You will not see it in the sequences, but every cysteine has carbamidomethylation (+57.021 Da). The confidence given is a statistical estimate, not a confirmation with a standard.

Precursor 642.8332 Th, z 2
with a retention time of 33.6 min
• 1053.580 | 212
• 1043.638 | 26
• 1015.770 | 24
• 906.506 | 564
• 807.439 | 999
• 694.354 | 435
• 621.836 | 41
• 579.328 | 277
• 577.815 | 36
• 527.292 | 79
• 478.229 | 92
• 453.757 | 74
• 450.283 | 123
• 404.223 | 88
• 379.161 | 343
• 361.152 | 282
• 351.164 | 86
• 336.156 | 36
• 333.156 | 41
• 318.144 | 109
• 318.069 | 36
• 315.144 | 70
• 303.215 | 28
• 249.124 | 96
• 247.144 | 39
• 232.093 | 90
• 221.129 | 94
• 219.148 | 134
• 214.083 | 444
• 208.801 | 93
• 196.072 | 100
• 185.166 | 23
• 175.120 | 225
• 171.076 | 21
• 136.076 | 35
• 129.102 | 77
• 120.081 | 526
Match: [Carbamyl]-STFVLDEFKR - good, 90%
Chemical formula: C58H89N15O18
Calculated monoisotopic mass: 1283.6510 Da
Precursor error: +0.7 ppm
Backbone bonds with an ion: 9 of 9
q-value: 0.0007
From protein: Elongation factor 1-gamma (EEF1G, P26641)
Protein positions: 286-295
Species: Homo sapiens
Neutral mass: 1283.652 Da
Peak annotations: immonium F at 120.081, y1 at 175.120, b2-H2O at 214.083, internal FV-CO at 219.148, internal TF-CO at 221.129, b2 at 232.093, internal FV at 247.144, internal TF at 249.124, y2 at 303.215, a3 at 351.164, b3-H2O at 361.152, b3 at 379.161, y6++ at 404.223, y3 at 450.283, y7++ at 453.757, b4 at 478.229, y8++ at 527.292, y9++ at 577.815, y4 at 579.328, y5 at 694.354, y6 at 807.439, y7 at 906.506, y8 at 1053.580

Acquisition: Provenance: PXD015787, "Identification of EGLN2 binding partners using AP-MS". Biological source: Homo sapiens. Enzymatic digestion was performed using trypsin. The fragmentation method was HCD, and the measurements were made on Q Exactive.